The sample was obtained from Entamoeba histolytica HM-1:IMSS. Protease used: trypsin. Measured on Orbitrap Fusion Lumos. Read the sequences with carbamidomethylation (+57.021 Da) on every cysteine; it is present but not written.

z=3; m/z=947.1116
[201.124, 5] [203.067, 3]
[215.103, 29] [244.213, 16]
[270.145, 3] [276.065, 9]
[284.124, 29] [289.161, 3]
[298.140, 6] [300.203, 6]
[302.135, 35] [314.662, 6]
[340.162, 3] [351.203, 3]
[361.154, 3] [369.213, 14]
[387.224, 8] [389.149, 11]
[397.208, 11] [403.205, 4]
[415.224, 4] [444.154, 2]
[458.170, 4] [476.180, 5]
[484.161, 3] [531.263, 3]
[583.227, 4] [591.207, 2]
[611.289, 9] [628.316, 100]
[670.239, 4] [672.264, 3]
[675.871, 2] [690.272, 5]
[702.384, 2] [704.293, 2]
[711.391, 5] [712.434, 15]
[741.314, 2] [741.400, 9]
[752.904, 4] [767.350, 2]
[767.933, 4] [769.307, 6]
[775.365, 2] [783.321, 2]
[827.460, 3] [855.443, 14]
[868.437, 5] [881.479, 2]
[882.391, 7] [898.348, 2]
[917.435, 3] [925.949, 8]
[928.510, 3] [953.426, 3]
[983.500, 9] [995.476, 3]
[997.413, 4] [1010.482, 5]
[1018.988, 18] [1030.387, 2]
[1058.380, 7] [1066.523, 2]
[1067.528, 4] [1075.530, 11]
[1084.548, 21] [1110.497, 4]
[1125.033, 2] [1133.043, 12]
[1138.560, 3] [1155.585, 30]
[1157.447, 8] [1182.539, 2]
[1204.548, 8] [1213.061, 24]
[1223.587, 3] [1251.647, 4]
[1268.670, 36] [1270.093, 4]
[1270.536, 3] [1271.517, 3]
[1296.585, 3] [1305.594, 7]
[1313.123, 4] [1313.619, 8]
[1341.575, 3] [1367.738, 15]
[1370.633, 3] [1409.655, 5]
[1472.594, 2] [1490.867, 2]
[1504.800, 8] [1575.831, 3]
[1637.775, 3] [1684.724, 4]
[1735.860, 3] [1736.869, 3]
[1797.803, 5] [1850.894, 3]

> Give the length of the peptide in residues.
The peptide is 24 residues long.

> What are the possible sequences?
VDSICDLWDCAHVLATQNIPQNNR (99%)

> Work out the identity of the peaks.
289.161 y2, 403.205 y3, 531.263 y4, 628.316 y5, 314.662 y5++, 741.400 y6, 855.443 y7, 983.500 y8, 1084.548 y9, 1155.585 y10, 1268.670 y11, 1367.738 y12, 1504.800 y13, 752.904 y13++, 1575.831 y14, 1735.860 y15, 868.437 y15++, 1850.894 y16, 925.949 y16++, 1018.988 y17++, 1075.530 y18++, 1133.043 y19++, 1213.061 y20++, 1313.123 y22++, 1370.633 y23++, 215.103 b2, 302.135 b3, 690.272 b6, 1472.594 b12, 611.289 y5-NH3, 1067.528 y9-NH3, 1138.560 y10-NH3, 1251.647 y11-NH3, 917.435 y16-NH3++, 1010.482 y17-NH3++, 1204.548 y20-NH3++, 284.124 b3-H2O, 397.208 b4-H2O, 672.264 b6-H2O, 201.124 internal-SI, 203.067 internal-DS, 276.065 internal-CD, 340.162 internal-PQN, 361.154 internal-SIC, 389.149 internal-ICD, 476.180 internal-DSIC, 484.161 internal-DCAH, 1313.619 y22++ iso1, 1736.869 y15 iso1

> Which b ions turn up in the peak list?
b2, b3, b6 and b12.

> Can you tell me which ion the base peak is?
m/z 628.316 is assigned as y5, that is, the last 5 residues (PQNNR), charge 1+.